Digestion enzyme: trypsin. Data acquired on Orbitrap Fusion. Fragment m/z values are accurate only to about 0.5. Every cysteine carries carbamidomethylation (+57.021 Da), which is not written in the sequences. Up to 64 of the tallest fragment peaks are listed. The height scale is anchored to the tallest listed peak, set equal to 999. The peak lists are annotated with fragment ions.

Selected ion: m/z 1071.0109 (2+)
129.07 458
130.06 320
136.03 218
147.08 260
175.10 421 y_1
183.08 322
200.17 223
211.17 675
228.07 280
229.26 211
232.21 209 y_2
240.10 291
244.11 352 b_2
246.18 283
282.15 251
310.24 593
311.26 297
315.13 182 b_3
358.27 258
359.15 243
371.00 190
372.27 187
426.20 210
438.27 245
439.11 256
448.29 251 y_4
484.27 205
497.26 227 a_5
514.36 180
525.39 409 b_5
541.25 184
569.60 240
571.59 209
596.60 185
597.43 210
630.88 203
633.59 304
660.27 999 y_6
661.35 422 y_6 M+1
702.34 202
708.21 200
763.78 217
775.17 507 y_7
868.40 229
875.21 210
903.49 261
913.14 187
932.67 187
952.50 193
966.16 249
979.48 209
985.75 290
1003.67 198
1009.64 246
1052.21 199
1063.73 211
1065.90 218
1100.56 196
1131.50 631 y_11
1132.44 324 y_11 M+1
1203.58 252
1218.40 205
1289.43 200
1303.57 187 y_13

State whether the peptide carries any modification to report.
None to report.

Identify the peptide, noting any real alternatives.
WGAPIVVDTAGALDDPDSEGR
Chance of being right: 99%
Lower-ranked matches: none close

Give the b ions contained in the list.
b2, b3 and b5.

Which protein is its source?
Four-carbon acid sugar kinase family protein (MSMEI_0876, I7G2P2), residues 270 to 290.

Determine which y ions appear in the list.
y1, y2, y4, y6, y7, y11 and y13.